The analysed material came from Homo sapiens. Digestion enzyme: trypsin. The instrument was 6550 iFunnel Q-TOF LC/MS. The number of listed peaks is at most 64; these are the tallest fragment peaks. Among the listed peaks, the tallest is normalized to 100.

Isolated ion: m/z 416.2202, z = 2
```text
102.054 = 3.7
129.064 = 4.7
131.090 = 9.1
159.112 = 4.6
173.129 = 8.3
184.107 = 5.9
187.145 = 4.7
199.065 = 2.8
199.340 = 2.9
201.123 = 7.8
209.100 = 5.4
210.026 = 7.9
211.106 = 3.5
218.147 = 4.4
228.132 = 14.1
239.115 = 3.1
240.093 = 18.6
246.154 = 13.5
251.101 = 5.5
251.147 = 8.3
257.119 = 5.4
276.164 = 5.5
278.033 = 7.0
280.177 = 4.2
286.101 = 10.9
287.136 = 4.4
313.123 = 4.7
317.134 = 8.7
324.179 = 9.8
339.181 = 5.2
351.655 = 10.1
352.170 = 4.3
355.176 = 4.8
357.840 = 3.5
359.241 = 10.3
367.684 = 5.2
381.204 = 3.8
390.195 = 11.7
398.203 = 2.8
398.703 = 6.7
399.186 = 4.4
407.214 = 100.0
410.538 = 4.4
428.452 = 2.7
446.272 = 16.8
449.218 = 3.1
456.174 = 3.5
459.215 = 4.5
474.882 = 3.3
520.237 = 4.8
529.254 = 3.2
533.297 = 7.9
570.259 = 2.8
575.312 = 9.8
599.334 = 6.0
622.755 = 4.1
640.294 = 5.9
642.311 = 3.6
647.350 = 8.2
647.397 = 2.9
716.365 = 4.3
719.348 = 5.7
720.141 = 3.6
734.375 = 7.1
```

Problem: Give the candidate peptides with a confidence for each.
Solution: QQESLAR - confident

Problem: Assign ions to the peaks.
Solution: 102.054 [immonium E]; 239.115 [b2-H2O]; 246.154 [y2]; 359.241 [y3]; 407.214 [p-H2O++]; 446.272 [y4]; 456.174 [b4-NH3]; 575.312 [y5]; 640.294 [b6-NH3]

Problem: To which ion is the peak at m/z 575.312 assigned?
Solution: The signal at m/z 575.312 is annotated y5: the last 5 residues (ESLAR), charge 1+.

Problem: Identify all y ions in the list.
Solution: y2, y3, y4 and y5.